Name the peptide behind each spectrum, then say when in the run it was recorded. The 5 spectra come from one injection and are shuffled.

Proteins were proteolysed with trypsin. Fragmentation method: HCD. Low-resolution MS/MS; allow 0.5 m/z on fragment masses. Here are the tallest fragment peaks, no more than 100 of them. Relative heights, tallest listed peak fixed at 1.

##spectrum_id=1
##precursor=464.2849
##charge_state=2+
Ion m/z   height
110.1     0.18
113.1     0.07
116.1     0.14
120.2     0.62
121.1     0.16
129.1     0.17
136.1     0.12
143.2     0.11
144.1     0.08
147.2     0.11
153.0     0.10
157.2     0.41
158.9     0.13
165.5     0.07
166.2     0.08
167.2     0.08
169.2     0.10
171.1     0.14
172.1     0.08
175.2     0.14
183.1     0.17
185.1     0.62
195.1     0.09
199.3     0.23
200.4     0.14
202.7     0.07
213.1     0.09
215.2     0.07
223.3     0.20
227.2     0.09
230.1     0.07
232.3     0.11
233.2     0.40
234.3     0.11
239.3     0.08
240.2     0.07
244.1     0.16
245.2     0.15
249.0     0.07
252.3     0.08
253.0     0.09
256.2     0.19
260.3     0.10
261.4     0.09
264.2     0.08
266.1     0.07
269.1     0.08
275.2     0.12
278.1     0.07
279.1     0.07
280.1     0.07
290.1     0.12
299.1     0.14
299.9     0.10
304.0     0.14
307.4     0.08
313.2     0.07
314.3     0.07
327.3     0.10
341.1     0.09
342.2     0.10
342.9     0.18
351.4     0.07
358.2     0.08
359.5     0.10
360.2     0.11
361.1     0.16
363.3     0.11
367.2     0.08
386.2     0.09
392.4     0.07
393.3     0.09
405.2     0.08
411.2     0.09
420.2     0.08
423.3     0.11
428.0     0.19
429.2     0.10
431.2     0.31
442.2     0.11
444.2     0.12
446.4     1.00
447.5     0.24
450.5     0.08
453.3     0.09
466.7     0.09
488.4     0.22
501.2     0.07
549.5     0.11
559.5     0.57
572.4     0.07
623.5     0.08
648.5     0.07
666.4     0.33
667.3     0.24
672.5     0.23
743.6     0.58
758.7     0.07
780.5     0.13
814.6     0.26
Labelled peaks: 175.2 (y1 +R) | 359.5 (y3 +LA) | 488.4 (y4 +E) | 559.5 (y5 +A) | 672.5 (y6 +L) | 743.6 (y7 +A) | 814.6 (y8 +A) | 185.1 (b2 +LA) | 256.2 (b3 +A) | 351.4 (b4-H2O) | 157.2 (a2 or y1-H2O)
Interpretation: LAALAELAR
Posterior probability: 0.99
Recorded at 62.7 min

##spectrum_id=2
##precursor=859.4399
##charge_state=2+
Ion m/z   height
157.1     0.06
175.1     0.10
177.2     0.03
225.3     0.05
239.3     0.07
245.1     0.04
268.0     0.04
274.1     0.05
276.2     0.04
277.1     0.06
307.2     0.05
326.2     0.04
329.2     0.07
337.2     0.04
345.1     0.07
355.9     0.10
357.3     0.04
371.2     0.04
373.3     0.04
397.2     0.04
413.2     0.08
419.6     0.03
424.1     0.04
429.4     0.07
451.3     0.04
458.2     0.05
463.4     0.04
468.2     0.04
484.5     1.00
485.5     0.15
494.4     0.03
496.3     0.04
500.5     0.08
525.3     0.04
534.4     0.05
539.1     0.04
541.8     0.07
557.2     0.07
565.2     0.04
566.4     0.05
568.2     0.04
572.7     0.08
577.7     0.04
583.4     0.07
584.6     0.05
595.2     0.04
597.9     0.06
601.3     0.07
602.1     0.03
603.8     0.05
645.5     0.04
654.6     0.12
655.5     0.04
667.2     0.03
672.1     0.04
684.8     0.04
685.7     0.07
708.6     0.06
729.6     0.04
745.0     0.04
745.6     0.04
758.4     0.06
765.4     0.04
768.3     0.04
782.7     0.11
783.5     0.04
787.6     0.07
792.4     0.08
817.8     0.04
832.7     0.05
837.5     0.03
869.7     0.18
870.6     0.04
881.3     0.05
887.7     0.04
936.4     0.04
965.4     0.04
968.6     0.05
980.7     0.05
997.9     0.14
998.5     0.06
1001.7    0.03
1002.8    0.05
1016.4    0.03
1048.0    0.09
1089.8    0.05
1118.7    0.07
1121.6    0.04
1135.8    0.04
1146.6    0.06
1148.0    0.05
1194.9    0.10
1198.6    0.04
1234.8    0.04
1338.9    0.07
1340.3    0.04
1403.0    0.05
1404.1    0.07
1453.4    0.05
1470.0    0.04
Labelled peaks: 175.1 (y1 +R) | 484.5 (y4 +PLV) | 654.6 (y6 +AV) | 782.7 (y7 +Q) | 869.7 (y8 +S) | 997.9 (y9 +Q) | 373.3 (b4) | 936.4 (b9) | 980.7 (y9-NH3) | 485.5 (y4 13C) | 655.5 (y6 13C) | 783.5 (y7 13C) | 870.6 (y8 13C)
Interpretation: ALMGSNM[Oxidation]QSQAVPLVR
Posterior probability: 0.95
Recorded at 61.1 min

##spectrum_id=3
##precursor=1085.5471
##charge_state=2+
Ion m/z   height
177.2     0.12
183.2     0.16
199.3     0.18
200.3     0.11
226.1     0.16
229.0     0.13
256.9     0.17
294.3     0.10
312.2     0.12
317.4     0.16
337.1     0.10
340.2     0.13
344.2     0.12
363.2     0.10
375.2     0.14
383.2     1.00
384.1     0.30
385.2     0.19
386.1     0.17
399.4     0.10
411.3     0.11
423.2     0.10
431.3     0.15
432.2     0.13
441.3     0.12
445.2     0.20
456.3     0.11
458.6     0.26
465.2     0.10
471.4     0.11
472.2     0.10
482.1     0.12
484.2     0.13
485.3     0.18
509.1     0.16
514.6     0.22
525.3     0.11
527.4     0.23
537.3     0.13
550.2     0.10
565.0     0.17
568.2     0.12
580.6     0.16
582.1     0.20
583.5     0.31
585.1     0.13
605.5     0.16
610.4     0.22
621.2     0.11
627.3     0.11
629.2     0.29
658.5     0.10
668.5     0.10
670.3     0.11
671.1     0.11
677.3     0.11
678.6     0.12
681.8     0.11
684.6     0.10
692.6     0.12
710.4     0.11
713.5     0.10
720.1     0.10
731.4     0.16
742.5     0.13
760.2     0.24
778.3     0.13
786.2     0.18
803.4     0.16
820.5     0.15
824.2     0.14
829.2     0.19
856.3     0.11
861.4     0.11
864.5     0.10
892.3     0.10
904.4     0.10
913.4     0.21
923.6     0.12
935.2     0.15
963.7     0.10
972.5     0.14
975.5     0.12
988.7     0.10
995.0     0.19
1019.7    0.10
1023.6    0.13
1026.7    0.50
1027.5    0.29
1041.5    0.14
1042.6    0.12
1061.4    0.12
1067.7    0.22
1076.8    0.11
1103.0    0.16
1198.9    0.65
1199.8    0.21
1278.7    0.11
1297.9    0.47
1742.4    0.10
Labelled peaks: 317.4 (y3 +AAR) | 658.5 (y6 +LLD) | 1026.7 (y10) | 1198.9 (y12 +GD) | 1297.9 (y13 +V) | 935.2 (y18^2) | 431.3 (b4) | 760.2 (b7 +SEL) | 972.5 (b9 +LV) | 527.4 (y5-H2O) | 629.2 (b6-H2O) | 742.5 (b7-H2O) | 1076.8 (p-H2O^2) | 1027.5 (y10 13C) | 1199.8 (y12 13C)
Interpretation: DGEESELLVGDPITGLLDAAR
Posterior probability: 0.99
Recorded at 120.0 min

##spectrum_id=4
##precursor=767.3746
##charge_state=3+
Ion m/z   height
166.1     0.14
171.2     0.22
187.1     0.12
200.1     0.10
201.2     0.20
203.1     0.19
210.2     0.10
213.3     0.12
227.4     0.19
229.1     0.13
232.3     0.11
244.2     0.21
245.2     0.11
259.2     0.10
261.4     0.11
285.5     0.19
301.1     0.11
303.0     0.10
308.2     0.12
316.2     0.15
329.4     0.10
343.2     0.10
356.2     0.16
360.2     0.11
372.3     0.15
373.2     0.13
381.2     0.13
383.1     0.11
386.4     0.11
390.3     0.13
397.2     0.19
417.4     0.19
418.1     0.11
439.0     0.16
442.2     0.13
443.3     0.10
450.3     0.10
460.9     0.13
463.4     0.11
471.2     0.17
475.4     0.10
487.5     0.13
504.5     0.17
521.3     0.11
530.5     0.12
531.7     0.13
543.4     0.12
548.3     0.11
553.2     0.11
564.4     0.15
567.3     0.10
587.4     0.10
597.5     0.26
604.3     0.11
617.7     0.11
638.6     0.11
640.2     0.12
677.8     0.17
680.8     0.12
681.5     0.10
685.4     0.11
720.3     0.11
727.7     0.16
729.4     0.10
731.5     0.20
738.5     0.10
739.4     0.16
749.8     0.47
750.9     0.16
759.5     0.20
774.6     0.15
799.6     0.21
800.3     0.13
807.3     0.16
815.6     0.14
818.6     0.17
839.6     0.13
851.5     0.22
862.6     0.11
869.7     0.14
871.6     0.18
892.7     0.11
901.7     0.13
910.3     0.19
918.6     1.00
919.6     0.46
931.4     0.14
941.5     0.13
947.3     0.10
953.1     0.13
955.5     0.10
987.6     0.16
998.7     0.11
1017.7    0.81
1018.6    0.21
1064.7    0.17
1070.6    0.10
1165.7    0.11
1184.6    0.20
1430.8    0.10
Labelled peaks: 417.4 (y3 +IER) | 530.5 (y4 +L) | 774.6 (y6 +DE) | 918.6 (y8 +GS) | 1017.7 (y9 +V) | 680.8 (y13^2) | 1430.8 (y14 +A) | 851.5 (y17^2 +AEA) | 187.1 (b2 +GE) | 799.6 (b8) | 941.5 (b10 +AA) | 1184.6 (b13 +GAD) | 372.3 (a4) | 919.6 (y8 13C) | 1018.6 (y9 13C)
Interpretation: GENVQAAEAAGADVVGSDELIER
Posterior probability: 0.99
Recorded at 82.1 min

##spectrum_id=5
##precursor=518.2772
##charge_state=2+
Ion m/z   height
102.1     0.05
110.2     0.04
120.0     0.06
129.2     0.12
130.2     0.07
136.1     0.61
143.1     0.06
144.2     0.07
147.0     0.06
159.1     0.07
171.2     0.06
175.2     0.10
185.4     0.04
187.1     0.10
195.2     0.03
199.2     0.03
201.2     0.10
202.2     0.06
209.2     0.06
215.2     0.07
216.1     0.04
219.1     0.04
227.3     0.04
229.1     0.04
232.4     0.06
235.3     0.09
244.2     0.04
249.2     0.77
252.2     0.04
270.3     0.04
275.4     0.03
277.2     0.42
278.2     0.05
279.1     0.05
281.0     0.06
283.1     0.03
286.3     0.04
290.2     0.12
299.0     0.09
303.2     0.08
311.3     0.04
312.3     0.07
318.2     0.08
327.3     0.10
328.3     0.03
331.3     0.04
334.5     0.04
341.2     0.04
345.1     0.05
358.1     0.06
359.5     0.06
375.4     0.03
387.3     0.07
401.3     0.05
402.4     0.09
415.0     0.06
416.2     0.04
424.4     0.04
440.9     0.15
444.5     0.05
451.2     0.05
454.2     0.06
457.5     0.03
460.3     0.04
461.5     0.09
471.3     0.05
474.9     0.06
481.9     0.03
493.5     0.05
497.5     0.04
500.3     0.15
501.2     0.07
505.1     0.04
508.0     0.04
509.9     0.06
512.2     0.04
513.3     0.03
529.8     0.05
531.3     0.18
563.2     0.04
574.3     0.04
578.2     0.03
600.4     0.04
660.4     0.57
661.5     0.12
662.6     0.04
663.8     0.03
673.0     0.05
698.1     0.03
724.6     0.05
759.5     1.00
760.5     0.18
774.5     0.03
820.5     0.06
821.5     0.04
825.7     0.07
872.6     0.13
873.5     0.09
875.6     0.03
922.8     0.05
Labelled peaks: 175.2 (y1 +R) | 303.2 (y2 +Q) | 402.4 (y3 +V) | 531.3 (y4 +E) | 660.4 (y5 +E) | 759.5 (y6 +V) | 872.6 (y7 +L) | 277.2 (b2 +YL) | 249.2 (a2) | 661.5 (y5 13C) | 760.5 (y6 13C) | 873.5 (y7 13C)
Interpretation: YLVEEVQR
Posterior probability: 0.99
Recorded at 44.9 min